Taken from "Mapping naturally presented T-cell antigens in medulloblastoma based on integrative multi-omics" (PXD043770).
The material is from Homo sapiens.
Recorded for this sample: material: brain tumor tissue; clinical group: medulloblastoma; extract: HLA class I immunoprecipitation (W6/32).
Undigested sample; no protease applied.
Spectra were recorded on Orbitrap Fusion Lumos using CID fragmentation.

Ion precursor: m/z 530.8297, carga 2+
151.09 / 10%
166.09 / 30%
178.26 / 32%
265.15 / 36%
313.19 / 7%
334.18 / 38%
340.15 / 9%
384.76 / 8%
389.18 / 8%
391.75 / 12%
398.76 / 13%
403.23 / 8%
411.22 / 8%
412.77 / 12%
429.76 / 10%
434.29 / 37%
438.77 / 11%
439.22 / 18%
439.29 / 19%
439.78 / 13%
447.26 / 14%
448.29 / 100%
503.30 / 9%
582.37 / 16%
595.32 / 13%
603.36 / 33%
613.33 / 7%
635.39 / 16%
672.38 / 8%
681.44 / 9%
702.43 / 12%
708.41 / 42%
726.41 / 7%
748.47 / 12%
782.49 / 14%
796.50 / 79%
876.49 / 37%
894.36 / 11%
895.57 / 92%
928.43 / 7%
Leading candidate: LAQLRTLVF
Est. probability: 0.99
Precursor mass error: +0.7 ppm | Matched intensity: 52% | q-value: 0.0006 | Taxon: Homo sapiens
Fragment annotation: b8++ 448.29, b8+ 895.57, b7+ 796.50, y2+ 265.15, y1+ 166.09, b8-H2O++ 439.29, b5+ 582.37, y5+ 635.39, b8-NH3++ 439.78, b7++ 398.76, y6+ 748.47, y7++ 438.77, y7-H2O++ 429.76, b3+ 313.19
Further peaks fit a co-eluting peptide: EEVVRLPAF (2+, m/z 530.30): y3+ 334.18, y4+ 447.26, y5+ 603.36, b5+ 613.33, y6+ 702.43, b6+ 726.41